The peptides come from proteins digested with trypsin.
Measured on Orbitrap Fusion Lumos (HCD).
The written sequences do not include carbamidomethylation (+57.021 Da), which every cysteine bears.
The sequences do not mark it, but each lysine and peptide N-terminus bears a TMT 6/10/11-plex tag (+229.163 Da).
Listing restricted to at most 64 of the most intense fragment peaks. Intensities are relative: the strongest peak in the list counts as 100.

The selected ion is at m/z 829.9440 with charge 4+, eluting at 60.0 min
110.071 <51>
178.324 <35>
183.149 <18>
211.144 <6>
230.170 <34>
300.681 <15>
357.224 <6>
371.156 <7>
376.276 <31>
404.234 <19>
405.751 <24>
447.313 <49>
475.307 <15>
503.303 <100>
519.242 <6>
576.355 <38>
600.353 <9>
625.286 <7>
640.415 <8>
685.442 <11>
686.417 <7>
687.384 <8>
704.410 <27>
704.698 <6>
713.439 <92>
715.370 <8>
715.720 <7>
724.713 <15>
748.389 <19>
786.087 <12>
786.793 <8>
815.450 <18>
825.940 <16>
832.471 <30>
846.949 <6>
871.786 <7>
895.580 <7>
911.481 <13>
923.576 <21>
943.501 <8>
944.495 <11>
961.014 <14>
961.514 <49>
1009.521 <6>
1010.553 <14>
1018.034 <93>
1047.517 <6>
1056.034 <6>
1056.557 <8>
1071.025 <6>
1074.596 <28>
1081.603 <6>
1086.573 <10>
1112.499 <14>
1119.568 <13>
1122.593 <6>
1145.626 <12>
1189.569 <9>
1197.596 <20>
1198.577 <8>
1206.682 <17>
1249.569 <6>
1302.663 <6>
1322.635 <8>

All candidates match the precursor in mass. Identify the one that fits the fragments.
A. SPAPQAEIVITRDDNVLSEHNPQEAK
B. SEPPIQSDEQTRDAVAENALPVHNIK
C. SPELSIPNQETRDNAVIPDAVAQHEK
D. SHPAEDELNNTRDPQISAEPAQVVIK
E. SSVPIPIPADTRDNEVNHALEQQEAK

E, which is SSVPIPIPADTRDNEVNHALEQQEAK. How many b and y ions does each candidate match? 5 for A, 1 for B, 1 for C, 1 for D and 25 for E.

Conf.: confident
Interpreted peaks: 110.071: imm(H) | 183.149: internal-PI-CO | 211.144: internal-PI | 230.170: intact tag | 376.276: y1 | 404.234: b2 | 447.313: y2 | 475.307: a3 | 503.303: b3 | 576.355: y3 | 600.353: b4 | 685.442: a5 | 687.384: y4-NH3 | 704.410: y4 | 713.439: b5 | 724.713: b18^3 | 748.389: b19^3 | 786.087: b20^3 | 815.450: y5-NH3 | 832.471: y5 | 871.786: b22^3 | 895.580: a7 | 911.481: b15^2 | 923.576: b7 | 943.501: y6-H2O | 944.495: y6-NH3 | 961.014: b16^2 | 961.514: y6 | 1009.521: b17-NH3^2 | 1018.034: b17^2 | 1047.517: y16-NH3^2 | 1056.034: y16^2 | 1074.596: y7 | 1086.573: b18^2 | 1145.626: y8 | 1197.596: y19^2 | 1206.682: b10 | 1302.663: y21^2